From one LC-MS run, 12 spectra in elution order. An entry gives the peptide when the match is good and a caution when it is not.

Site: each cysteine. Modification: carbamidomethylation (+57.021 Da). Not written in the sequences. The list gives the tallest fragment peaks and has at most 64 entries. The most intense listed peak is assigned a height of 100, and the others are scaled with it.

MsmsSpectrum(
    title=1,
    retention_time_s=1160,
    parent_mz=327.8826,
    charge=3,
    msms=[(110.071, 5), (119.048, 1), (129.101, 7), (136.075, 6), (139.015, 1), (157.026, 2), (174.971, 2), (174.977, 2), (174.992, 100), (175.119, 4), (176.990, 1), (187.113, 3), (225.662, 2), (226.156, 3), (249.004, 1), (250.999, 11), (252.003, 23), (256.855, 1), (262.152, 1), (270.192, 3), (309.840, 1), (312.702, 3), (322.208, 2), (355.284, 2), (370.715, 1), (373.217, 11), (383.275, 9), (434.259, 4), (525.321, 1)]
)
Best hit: no peptide assigned

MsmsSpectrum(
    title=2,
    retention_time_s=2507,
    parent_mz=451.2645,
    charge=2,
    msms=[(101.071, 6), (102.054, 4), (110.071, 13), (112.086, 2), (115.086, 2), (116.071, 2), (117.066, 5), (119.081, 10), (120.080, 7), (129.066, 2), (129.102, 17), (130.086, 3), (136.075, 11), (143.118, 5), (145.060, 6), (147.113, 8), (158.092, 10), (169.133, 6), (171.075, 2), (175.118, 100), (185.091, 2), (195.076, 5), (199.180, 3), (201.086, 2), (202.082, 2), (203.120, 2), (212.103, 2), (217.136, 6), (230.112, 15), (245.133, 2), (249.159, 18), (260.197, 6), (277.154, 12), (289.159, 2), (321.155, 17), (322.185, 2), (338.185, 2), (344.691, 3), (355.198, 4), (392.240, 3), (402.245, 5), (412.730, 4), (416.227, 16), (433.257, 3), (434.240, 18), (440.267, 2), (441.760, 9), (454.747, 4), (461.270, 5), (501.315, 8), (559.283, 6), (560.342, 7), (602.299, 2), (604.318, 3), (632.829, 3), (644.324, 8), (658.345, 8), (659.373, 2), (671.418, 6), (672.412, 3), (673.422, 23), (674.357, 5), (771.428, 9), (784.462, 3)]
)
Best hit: unidentified

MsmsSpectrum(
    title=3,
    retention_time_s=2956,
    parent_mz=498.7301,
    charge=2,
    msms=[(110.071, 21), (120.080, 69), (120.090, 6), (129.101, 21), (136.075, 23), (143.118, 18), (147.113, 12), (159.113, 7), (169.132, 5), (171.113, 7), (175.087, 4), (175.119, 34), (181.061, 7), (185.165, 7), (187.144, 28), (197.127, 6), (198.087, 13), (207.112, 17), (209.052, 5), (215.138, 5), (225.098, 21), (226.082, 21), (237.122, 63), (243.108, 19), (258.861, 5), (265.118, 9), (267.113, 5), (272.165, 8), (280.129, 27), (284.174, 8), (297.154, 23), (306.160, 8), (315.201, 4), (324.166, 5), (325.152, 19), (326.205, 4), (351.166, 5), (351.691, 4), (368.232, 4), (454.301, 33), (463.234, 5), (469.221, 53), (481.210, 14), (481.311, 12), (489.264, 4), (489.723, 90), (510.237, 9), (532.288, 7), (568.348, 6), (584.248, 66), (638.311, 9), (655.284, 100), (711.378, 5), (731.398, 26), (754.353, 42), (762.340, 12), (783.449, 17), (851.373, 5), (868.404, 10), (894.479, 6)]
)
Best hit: not identified

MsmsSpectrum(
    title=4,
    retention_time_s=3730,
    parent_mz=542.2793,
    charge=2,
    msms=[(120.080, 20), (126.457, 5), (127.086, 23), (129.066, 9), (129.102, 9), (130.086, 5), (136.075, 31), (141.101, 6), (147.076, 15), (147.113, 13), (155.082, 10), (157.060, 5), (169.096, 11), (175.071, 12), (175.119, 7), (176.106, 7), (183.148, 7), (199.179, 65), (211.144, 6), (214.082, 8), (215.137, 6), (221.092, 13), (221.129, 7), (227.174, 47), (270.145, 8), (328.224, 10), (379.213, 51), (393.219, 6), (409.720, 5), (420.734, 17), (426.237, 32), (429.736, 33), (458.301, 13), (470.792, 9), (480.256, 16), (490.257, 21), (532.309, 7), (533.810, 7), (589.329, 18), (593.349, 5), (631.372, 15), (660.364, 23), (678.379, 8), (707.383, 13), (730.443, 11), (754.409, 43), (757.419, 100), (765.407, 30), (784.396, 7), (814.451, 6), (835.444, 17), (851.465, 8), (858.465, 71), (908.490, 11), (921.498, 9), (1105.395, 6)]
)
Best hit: FTQNLSAFR (very likely, 90%)
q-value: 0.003 | Order not shown by the fragments: F1-T2, N4-L5, A7-F8
Labelled peaks: 120.080 -> F immonium, 835.444 -> y7, 480.256 -> y4, 707.383 -> y6, 221.129 -> a2, 175.119 -> y1, 393.219 -> y3
Further peaks fit a co-eluting peptide: LITPAVVSER (2+), giving 227.174 -> b2, 328.224 -> b3, 589.329 -> y5, 660.364 -> y6, 757.419 -> y7, 858.465 -> y8

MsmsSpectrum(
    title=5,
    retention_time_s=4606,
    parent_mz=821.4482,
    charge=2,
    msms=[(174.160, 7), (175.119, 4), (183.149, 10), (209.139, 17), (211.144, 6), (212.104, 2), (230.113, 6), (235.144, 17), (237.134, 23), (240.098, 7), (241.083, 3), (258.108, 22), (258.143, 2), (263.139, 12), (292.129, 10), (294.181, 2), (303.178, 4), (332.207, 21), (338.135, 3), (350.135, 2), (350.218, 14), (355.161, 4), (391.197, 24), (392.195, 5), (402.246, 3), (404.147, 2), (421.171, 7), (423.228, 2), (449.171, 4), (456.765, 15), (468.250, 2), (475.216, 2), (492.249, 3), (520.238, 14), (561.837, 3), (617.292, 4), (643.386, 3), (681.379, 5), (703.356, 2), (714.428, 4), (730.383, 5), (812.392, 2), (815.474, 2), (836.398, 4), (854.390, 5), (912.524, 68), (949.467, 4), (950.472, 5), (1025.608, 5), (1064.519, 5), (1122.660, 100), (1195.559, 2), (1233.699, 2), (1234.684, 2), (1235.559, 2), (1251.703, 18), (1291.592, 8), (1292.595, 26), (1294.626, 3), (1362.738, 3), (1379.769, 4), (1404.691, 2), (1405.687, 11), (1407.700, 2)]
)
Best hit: not identified

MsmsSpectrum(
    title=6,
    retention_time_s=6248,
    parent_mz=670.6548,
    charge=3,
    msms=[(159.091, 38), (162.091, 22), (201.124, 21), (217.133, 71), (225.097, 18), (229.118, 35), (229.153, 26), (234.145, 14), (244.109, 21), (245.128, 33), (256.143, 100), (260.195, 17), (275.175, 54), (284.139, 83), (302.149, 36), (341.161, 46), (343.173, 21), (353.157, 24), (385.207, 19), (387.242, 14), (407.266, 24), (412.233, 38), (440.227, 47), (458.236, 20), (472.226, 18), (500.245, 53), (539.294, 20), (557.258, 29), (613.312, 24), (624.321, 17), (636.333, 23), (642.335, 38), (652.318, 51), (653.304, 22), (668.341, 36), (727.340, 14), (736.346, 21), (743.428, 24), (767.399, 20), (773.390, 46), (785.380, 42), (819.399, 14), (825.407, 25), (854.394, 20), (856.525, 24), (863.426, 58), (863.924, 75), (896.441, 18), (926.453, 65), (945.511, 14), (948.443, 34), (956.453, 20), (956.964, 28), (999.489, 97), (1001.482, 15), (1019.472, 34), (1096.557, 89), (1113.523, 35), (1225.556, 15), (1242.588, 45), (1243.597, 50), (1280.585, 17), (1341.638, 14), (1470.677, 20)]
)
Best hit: no peptide assigned

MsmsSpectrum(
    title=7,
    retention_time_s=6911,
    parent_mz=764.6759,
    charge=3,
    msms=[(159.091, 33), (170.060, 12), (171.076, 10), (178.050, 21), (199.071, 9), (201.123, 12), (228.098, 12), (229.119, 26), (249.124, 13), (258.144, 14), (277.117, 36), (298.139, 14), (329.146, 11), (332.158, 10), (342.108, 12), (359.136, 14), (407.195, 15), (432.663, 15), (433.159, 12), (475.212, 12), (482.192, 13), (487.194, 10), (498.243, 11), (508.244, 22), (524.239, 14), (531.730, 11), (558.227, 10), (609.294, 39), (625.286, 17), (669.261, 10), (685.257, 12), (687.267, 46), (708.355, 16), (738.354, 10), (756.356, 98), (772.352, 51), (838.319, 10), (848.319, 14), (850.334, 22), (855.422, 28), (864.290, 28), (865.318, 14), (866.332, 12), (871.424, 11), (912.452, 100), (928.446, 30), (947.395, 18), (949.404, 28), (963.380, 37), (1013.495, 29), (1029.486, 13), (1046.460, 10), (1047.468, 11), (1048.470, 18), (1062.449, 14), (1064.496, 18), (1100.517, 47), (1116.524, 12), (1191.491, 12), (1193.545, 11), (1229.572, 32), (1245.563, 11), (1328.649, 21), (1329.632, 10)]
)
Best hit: not identified

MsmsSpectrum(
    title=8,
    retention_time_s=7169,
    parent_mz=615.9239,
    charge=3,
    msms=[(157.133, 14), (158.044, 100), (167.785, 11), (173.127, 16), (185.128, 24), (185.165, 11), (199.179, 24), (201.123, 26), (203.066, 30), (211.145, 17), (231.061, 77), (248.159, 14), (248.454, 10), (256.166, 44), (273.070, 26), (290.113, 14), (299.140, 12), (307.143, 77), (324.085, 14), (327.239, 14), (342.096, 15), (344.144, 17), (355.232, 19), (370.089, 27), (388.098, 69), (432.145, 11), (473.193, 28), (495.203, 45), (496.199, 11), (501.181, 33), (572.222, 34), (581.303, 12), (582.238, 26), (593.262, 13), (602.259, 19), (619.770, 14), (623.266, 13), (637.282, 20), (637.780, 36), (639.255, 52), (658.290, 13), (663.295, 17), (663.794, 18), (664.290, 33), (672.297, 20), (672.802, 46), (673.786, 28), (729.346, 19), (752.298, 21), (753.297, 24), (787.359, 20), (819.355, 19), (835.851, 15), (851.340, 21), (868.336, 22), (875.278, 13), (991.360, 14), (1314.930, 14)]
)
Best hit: unidentified

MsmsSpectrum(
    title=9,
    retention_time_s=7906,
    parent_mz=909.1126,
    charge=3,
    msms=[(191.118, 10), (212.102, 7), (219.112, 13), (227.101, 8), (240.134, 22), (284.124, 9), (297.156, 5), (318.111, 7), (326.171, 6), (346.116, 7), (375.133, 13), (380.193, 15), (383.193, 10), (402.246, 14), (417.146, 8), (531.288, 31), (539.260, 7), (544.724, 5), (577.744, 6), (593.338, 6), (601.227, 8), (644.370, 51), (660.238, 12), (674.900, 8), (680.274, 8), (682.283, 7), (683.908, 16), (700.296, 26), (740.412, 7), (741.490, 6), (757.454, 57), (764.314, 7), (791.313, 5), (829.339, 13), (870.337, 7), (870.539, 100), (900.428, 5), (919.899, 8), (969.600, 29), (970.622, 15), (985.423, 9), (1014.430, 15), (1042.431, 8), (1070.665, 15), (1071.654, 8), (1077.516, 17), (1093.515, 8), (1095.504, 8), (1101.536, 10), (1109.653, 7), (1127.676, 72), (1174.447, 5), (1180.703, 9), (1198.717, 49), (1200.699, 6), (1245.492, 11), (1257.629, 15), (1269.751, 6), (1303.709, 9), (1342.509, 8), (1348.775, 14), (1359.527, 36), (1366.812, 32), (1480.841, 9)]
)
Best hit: unassigned

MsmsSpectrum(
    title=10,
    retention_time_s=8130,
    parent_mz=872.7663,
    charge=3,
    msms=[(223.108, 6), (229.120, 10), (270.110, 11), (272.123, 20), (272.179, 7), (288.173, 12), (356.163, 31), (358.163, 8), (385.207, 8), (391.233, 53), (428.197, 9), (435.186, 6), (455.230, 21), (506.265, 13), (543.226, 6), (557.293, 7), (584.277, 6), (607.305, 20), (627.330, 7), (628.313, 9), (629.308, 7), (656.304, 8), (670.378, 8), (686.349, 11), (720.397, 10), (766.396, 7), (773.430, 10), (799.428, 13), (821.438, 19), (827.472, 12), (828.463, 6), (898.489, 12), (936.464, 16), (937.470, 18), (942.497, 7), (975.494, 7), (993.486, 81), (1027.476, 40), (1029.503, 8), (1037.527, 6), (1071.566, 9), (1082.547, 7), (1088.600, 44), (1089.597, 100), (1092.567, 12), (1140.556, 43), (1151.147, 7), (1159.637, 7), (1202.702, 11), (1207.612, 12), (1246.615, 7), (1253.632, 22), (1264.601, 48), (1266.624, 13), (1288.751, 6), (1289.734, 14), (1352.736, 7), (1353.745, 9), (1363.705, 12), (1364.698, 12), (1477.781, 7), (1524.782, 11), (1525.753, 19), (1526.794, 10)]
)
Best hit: unassigned

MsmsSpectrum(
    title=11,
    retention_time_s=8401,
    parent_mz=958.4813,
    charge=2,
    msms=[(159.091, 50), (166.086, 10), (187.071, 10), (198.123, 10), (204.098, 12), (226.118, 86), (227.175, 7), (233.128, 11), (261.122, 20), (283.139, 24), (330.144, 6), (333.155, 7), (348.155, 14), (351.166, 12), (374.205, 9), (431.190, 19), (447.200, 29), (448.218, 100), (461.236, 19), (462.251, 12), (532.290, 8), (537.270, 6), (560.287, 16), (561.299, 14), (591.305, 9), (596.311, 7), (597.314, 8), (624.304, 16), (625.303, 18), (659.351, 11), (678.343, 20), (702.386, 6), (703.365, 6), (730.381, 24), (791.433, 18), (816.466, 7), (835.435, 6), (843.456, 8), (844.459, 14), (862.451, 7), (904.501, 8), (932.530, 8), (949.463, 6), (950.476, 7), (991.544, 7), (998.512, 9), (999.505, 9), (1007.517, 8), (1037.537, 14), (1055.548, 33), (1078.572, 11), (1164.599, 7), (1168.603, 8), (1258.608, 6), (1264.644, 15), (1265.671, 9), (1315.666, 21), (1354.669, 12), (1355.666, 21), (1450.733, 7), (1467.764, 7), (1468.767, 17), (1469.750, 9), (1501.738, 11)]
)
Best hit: unassigned

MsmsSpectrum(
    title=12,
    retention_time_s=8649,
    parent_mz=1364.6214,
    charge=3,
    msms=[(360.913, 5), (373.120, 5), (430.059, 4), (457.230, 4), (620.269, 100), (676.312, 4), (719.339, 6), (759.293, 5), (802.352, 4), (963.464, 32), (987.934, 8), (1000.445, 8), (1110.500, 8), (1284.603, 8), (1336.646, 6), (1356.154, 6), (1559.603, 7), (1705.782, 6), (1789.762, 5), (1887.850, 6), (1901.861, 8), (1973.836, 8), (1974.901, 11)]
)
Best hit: VELDADEDIFEDALETISISPSDMATSSFPFVPCDTK (toss-up, 60%); alternatively anything else (toss-up, 40%)
Labelled peaks: 620.269 -> y5, 963.464 -> y8, 1000.445 -> b9, 1284.603 -> y11, 1973.836 -> y18, 719.339 -> y6, 1789.762 -> y16, 373.120 -> int. PCD, 457.230 -> b4

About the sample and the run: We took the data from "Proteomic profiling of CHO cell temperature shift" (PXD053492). The origin of the sample is Cricetulus griseus. The study asks how lowering culture temperature changes the proteome of a monoclonal antibody-producing CHO-K1 cell line. Shake-flask cultures were grown at 37 °C, and after 48 h some flasks were shifted to 31 °C while the others stayed at 37 °C. Cells were sampled for label-free LC-MS/MS proteomics. Experimental condition: strain: CHO-K1 (monoclonal antibody producing); material: cells; medium: SFM-II; treatment: temperature shift to 31 °C. The protease here was trypsin. Fragmentation by HCD; spectra measured on Orbitrap Eclipse.